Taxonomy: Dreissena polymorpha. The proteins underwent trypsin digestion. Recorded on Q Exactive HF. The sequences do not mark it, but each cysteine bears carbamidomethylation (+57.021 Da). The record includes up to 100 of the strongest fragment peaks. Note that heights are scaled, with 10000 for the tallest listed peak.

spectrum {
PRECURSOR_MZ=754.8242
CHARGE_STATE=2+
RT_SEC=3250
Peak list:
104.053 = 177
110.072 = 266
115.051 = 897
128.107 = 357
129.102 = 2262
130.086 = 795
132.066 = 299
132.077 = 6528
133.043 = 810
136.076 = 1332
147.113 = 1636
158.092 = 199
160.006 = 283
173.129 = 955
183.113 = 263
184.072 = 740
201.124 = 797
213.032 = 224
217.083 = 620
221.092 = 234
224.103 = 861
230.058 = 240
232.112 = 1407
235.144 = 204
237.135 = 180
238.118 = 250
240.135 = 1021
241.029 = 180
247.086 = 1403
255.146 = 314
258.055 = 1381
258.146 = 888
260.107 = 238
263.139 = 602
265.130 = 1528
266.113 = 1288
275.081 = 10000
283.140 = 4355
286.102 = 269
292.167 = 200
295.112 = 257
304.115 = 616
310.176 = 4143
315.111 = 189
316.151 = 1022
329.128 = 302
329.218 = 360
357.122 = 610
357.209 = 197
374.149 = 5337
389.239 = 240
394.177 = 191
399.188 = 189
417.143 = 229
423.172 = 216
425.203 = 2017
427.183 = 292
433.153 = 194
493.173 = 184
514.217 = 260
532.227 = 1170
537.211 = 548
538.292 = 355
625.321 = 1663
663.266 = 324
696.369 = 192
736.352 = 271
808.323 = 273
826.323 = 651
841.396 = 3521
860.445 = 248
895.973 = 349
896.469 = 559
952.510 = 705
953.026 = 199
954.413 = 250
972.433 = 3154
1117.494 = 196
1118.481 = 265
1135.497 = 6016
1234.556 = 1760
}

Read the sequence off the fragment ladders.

The neutral mass calculated from the precursor m/z 754.8242 and charge 2+ is 1507.634 Da.

y ladder, starting at 19.018 for water plus a proton, read from the C-terminus:
y1 147.113: +128.095 = K
y2 310.176: +163.063 = Y
y3 425.203: +115.027 = D
y4 538.292: +113.089 = L/I
y5 625.321: +87.029 = S
y7 841.396: +216.075 = possibly D + T, or E + S
y8 972.433: +131.037 = M
y9 1135.497: +163.064 = Y
y10 1234.556: +99.059 = V
Between the last y ion and the whole peptide (MH+): 274.09 = possibly C(+57.02) + N

b-ion ladder, read starting at the N-terminus, from a single proton (1.007):
b2 275.081: +274.074 = possibly C(+57.02) + N
b3 374.149: +99.068 = V
b4 537.211: +163.062 = Y

These steps get as far as {274.074}VYM{216.075}SLDYK, leaving the gaps open. Leu and Ile weigh the same, so both are written L.

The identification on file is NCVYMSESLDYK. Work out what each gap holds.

- NC(cam): calculated 274.074, observed 274.074
- SE: calculated 216.075, observed 216.075
Peptide mass: 1507.632 Da (calculated).

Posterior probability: 0.99
Matched peaks: y1 (147.113) | y2 (310.176) | y3 (425.203) | y4 (538.292) | y5 (625.321) | y7 (841.396) | y8 (972.433) | y9 (1135.497) | y10 (1234.556) | b2 (275.081) | b3 (374.149) | b4 (537.211) | y1-H2O (129.102) | y1-NH3 (130.086) | y2-H2O (292.167) | y6-H2O (736.352) | y9-H2O (1117.494) | b2-NH3 (258.055) | b3-NH3 (357.122) | a2 (247.086) | int SL-CO (173.129) | int SL-H2O (183.113) | int SL (201.124) | int SE (217.083) | int CV-CO (232.112) | int VY-CO (235.144) | int CV (260.107) | int VY (263.139) | int SES-H2O (286.102) | int YM (295.112) | int SES (304.115) | int SLD (316.151) | int VYM (394.177) | int CVY (423.172) | Imm-M (104.053) | Imm-C(cam) (133.043) | Imm-Y (136.076)